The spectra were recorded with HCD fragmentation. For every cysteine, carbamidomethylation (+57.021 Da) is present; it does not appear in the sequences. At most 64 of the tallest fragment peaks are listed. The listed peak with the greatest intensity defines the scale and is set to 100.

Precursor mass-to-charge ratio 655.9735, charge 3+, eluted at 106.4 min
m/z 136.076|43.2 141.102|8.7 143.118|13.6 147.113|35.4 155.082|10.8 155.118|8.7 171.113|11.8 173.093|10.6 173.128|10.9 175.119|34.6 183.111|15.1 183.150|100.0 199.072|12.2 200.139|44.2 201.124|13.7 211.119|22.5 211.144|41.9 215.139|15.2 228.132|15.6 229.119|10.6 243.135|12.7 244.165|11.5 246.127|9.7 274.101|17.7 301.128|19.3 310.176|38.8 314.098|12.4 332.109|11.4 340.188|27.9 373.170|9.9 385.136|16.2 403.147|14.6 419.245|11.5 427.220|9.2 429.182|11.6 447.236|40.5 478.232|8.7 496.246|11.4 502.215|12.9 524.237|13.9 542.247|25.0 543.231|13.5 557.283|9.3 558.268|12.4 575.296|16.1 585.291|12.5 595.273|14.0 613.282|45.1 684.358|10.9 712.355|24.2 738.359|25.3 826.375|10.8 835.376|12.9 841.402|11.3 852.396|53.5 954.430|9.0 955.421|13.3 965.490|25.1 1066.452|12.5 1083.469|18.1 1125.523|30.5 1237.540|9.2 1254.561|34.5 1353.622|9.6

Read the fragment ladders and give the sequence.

The precursor at m/z 655.9735, charge 3+, has a neutral mass of 1964.899 Da.

y series, C-terminal residue first, counted from water plus a proton (19.018):
y1 147.113: +128.095 = K
y2 310.176: +163.063 = Y
y3 447.236: +137.060 = H
y4 575.296: +128.060 = Q
y5 738.359: +163.063 = Y
y6 852.396: +114.037 = N
y7 965.490: +113.094 = L/I
y8 1125.523: +160.033 = C(+57.02)
y9 1254.561: +129.038 = E
y10 1353.622: +99.061 = V
Between the last y ion and the whole peptide (MH+): 612.28 = a gap of unknown composition

b series, N-terminal end first, starting from the mass of a proton (1.007):
b2 211.144: +210.137 = a mass that would fit L/I + P
b3 340.188: +129.044 = E
b4 427.220: +87.032 = S
b5 542.247: +115.027 = D
b6 613.282: +71.035 = A
b7 712.355: +99.073 = V
b8 841.402: +129.047 = E

From these steps alone: <gap 210.137>ESDAVECLNYQHYK. L is written for L/I.

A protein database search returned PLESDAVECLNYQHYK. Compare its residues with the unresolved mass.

The gap of 210.137 is PL, calculated 210.137.
Total: 1964.894 Da calculated, 1964.899 Da from the precursor.

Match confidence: 0.99
Identified fragments: 147.113 y1, 310.176 y2, 447.236 y3, 575.296 y4, 738.359 y5, 852.396 y6, 965.490 y7, 1125.523 y8, 1254.561 y9, 1353.622 y10, 211.144 b2, 340.188 b3, 427.220 b4, 542.247 b5, 613.282 b6, 712.355 b7, 841.402 b8, 557.283 y4-H2O, 558.268 y4-NH3, 835.376 y6-NH3, 1237.540 y9-NH3, 524.237 b5-H2O, 595.273 b6-H2O, 183.150 a2, 585.291 a6, 684.358 a7, 143.118 int. AV-CO, 171.113 int. AV, 201.124 int. VE-CO, 215.139 int. LE-CO, 229.119 int. VE, 243.135 int. LE, 314.098 int. ESD-H2O, 332.109 int. ESD, 373.170 int. SDAV, 403.147 int. ESDA, 543.231 int. NYQH, 136.076 imm. Y